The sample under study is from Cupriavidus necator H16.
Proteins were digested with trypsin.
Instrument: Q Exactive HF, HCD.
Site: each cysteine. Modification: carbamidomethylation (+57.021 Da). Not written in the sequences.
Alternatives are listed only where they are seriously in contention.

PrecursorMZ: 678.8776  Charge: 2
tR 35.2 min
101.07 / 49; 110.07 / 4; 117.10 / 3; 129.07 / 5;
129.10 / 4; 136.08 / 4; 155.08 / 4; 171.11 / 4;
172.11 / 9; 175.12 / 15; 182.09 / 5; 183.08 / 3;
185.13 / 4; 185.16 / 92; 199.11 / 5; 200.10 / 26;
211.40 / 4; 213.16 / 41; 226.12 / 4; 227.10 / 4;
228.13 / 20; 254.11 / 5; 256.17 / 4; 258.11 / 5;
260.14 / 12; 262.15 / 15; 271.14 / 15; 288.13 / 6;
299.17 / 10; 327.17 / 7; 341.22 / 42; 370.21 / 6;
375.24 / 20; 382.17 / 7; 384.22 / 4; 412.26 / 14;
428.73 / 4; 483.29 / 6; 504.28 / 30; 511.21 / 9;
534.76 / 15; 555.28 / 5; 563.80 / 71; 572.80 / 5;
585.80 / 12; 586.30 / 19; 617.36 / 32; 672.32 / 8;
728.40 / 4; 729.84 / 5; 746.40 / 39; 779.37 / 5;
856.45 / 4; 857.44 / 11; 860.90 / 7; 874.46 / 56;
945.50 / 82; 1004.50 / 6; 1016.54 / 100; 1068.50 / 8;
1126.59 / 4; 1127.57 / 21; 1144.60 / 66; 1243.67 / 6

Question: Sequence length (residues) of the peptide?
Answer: 12 residues long.

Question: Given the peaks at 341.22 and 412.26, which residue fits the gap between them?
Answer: It works out to 71.04, which fits alanine (A) (residue mass 71.04).

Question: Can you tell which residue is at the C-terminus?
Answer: The residue is arginine (R).

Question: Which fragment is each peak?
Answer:
175.12	y1 +R
262.15	y2 +S
375.24	y3 +L
504.28	y4 +E
617.36	y5 +I
746.40	y6 +E
874.46	y7 +Q
945.50	y8 +A
1016.54	y9 +A
1144.60	y10 +Q
572.80	y10^2+
1243.67	y11 +V
213.16	b2 +IV
341.22	b3 +Q
412.26	b4 +A
483.29	b5 +A
728.40	y6-H2O
856.45	y7-H2O
857.44	y7-NH3
428.73	y7-H2O^2+
1126.59	y10-H2O
1127.57	y10-NH3
563.80	y10-H2O^2+
185.16	a2
172.11	internal QA-CO
200.10	internal QA
228.13	internal VQ
258.11	internal QE
271.14	internal QAA
299.17	internal VQA
370.21	internal VQAA
101.07	imm Q

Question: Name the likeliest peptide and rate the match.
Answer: IVQAAQEIELSR 0.99

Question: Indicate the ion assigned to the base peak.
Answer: The annotation at m/z 1016.54 is y9, which stands for the last 9 residues (AAQEIELSR), charge 1+.

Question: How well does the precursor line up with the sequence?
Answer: m/z calculated: 678.8777. Resulting error: -0.2 ppm.